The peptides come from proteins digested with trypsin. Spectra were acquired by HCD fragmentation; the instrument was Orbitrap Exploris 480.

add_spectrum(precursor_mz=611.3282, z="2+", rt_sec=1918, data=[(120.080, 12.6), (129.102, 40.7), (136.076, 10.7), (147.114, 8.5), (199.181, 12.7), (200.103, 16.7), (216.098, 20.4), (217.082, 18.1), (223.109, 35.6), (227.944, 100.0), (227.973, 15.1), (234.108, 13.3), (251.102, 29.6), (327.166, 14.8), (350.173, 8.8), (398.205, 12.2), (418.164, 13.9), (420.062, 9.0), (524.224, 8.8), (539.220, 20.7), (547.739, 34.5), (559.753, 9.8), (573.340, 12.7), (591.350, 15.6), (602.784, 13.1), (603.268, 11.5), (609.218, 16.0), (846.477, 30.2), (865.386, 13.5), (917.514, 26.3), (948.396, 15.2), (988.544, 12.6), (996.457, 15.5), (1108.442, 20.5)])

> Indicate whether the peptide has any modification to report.
No, none to report.

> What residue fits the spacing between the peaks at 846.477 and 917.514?
The gap amounts to 71.037; the matching residue is alanine (A) at residue mass 71.037.

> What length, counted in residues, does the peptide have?
It has 12 residues.

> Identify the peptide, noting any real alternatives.
SYVKLPSAAAQS (99%)

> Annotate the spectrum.
234.108 is y2 +QS; 251.102 is b2 +SY; 350.173 is b3 +V; 591.350 is b5 +KL; 846.477 is b8 +PSA; 917.514 is b9 +A; 988.544 is b10 +A; 216.098 is y2-18; 217.082 is y2-17; 573.340 is b5-18; 223.109 is a2; 327.166 is internal-PSAA; 398.205 is internal-PSAAA; 136.076 is Y immonium